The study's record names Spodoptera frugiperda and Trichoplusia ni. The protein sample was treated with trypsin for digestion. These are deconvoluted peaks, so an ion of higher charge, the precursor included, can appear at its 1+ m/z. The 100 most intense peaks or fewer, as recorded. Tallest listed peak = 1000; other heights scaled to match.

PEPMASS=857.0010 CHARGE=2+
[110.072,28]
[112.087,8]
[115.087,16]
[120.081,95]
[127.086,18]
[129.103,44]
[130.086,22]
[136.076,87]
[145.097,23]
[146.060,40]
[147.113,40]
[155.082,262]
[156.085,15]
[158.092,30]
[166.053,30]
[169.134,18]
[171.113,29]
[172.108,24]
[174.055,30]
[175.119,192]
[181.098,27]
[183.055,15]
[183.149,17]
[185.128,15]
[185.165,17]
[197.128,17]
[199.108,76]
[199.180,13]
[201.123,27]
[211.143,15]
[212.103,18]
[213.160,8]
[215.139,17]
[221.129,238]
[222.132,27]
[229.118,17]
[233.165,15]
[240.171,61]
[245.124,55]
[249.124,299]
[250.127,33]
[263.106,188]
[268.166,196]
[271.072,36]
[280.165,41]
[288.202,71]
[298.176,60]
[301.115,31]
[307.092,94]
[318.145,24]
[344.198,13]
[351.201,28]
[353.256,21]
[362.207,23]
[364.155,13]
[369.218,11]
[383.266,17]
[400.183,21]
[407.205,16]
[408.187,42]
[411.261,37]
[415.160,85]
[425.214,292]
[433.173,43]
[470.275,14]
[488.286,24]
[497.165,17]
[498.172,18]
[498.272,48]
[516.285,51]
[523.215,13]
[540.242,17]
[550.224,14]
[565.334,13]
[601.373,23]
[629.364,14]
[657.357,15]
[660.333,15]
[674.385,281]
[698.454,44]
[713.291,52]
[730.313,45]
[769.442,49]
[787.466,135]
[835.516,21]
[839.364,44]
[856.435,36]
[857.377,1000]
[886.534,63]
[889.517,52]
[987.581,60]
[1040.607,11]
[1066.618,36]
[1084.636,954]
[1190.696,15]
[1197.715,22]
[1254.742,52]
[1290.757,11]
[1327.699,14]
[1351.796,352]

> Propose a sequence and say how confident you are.
* TFIPGLPTVLPSTLTR: 98%

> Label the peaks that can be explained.
175.119 is y1, 674.385 is y6, 787.466 is y7, 886.534 is y8, 987.581 is y9, 1084.636 is y10, 1197.715 is y11, 1254.742 is y12, 1351.796 is y13, 249.124 is b2, 362.207 is b3, 516.285 is b5, 629.364 is b6, 158.092 is y1-NH3, 657.357 is y6-NH3, 1066.618 is y10-H2O, 344.198 is b3-H2O, 498.272 is b5-H2O, 221.129 is a2, 488.286 is a5, 601.373 is a6, 127.086 is PG-CO internal, 155.082 is PG internal, 171.113 is GL internal, 181.098 is PT-H2O internal, 183.149 is IP-CO internal, 185.165 is VL-CO internal, 197.128 is TL-H2O internal, 199.108 is PT internal, 201.123 is TV internal, 211.143 is IP internal, 213.160 is VL internal, 215.139 is TL internal, 268.166 is IPG internal, 280.165 is PTV-H2O internal, 298.176 is PTV internal, 411.261 is LPTV internal, 565.334 is PGLPTV internal, 112.087 is immonium R-NH3, 120.081 is immonium F, 156.085 is PG internal+i, 222.132 is a2+i, 250.127 is b2+i

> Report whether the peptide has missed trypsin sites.
Missed cleavages: none.

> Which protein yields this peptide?
Branchpoint-bridging protein (LOC118270041, A0A9R0EC58, Spodoptera frugiperda), residues 247 to 262 (other genes whose proteins hold it: 2).

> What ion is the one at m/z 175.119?
m/z 175.119 is assigned as y1, that is, the last residue (R), charge 1+.

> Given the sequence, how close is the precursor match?
The expected m/z is 857.0009, making the error +0.1 ppm.